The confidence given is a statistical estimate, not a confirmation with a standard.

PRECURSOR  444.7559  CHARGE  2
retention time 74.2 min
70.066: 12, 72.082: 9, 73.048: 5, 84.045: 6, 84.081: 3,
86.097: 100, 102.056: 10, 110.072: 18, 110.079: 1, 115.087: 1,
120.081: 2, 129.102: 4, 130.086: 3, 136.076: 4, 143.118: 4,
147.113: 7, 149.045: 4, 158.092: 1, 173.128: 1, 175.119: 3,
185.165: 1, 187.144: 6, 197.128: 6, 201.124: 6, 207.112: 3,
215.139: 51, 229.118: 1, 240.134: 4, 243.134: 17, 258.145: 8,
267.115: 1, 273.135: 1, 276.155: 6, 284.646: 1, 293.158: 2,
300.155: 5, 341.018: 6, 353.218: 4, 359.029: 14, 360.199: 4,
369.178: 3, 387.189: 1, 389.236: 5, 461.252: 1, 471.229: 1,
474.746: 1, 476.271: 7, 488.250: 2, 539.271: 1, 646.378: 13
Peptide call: LEGLSLEK
Estimated confidence: possible
Runners-up: LEGISLEK - possible
I/L variants: identical fragment masses.
Measured neutral mass: 887.497 Da
Fragment matches (first sequence):
| m/z | ion |
|---|---|
| 84.045 | imm. E-H2O |
| 84.081 | imm. K-NH3 |
| 86.097 | imm. L/I |
| 102.056 | imm. E |
| 129.102 | y1-H2O |
| 130.086 | y1-NH3 |
| 147.113 | y1 |
| 173.128 | internal LS-CO |
| 201.124 | internal LS |
| 215.139 | a2 |
| 243.134 | b2 |
| 258.145 | y2-H2O |
| 276.155 | y2 |
| 300.155 | b3 |
| 387.189 | internal EGLS |
| 389.236 | y3 |
| 476.271 | y4 |
| 646.378 | y6 |

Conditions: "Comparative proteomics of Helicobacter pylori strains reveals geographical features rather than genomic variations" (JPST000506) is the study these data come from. Conditions of this sample: organism: Helicobacter pylori. Protease for the digest: trypsin.